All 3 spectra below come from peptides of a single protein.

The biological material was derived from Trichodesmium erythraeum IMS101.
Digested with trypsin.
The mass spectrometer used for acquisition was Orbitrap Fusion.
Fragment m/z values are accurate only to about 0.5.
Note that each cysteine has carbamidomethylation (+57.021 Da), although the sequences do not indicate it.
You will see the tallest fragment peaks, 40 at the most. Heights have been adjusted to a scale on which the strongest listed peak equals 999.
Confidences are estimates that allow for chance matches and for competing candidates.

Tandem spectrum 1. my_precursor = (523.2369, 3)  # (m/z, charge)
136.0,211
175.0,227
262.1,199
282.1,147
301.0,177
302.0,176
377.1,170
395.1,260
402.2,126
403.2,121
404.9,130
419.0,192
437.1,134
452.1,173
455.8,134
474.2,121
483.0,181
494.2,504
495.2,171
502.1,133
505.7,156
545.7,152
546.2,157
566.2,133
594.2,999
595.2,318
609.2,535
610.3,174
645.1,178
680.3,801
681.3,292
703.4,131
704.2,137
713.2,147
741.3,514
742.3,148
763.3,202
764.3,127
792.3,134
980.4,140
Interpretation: HEQGAAFM(ox)ADVYGR
Confidence: 0.99
Ion assignments: 175.0: y1, 494.2: y4, 609.2: y5, 680.3: y6, 452.1: b4, 262.1: b5²⁺, 594.2: b6, 741.3: b7, 566.2: a6, 377.1: b3-H2O or y3-H2O, 395.1: y3 or b3, 136.0: imm(Y), 595.2: b6 isotope, 610.3: y5 isotope, 681.3: y6 isotope, 742.3: b7 isotope

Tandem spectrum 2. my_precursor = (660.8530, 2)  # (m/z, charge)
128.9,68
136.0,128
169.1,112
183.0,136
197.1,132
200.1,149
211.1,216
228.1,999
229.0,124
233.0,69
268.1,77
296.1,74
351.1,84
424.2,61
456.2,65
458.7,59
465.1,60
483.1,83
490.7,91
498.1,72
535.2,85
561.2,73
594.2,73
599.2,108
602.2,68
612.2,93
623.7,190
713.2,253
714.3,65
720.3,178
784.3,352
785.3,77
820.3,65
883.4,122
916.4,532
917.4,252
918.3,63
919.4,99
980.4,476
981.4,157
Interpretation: LNIPVANTFM(ox)GK
Confidence: 0.99
Ion assignments: 351.1: y3, 498.1: y4, 599.2: y5, 713.2: y6, 784.3: y7, 883.4: y8, 980.4: y9, 490.7: y9²⁺, 228.1: b2, 211.1: b2-NH3, 200.1: a2, 714.3: y6 isotope, 785.3: y7 isotope, 981.4: y9 isotope

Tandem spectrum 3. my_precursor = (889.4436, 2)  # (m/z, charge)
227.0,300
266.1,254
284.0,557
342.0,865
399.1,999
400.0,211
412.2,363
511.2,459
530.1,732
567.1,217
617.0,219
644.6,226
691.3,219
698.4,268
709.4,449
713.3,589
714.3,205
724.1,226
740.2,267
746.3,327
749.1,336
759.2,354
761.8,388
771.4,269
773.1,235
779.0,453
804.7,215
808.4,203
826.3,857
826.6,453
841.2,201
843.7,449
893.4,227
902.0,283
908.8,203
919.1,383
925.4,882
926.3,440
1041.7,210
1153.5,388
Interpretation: (pyro)-QVMGPEDIVISDVGAHK
Confidence: 0.99
Ion assignments: 284.0: y2, 412.2: y4, 511.2: y5, 713.3: y7, 826.3: y8, 925.4: y9, 1153.5: y11, 342.0: b3, 399.1: b4, 740.2: b7, 266.1: y2-H2O, 808.4: y8-H2O, 400.0: b4 isotope, 714.3: y7 isotope, 926.3: y9 isotope

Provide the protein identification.
Acetolactate synthase, large subunit (Tery_1928, Q113Z1).

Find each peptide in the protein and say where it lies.
HEQGAAFMADVYGR (46-59), LNIPVANTFMGK (223-234), QVMGPEDIVISDVGAHK (367-383).

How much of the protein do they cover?
43 of 545 residues, which is 8%.